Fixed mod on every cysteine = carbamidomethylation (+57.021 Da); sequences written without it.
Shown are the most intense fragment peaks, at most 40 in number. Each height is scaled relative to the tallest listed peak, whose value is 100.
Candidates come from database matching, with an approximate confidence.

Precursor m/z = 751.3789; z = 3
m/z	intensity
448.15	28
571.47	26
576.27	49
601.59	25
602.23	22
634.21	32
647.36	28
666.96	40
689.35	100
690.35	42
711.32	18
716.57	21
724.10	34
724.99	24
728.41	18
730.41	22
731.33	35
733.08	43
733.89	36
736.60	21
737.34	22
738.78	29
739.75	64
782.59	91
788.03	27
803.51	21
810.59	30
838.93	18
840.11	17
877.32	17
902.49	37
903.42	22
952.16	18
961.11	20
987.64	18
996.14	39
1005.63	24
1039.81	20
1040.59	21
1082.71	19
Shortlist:
1. FLSWITEAETTANVLQDASR [90%]
Calculated mass: 2251.1121 Da
Precursor mass error: +1.2 ppm
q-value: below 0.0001
Protein match: Dystrophin (Dmd, P11531)
Protein positions: 2694-2713
Protein's organism: Mus musculus
What each peak is: 689.35 = y6 | 782.59 = b14^2 | 576.27 = y5 | 733.08 = b13^2 | 690.35 = y6 iso1 | 666.96 = b12-18^2 | 996.14 = b18^2 | 902.49 = y8 | 724.10 = b13-18^2 | 448.15 = y4 | 647.36 = b5 | 730.41 = b6-18 | 903.42 = y8 iso1 | 803.51 = y15^2 | 1039.81 = b19^2 | 838.93 = b15^2 | 877.32 = b7

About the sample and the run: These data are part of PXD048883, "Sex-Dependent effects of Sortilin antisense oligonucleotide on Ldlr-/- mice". Species: Mus musculus. The sample: material: aortic arch; genotype: Ldlr knockout; medium: high-fat diet; time: 15 weeks of treatment; treatment: control antisense oligonucleotide (ASO-CT). Cleavage enzyme: trypsin. Acquisition details: instrument Orbitrap Fusion Lumos, fragmentation CID. Fragments were measured at unit resolution, so match them within 0.5 m/z.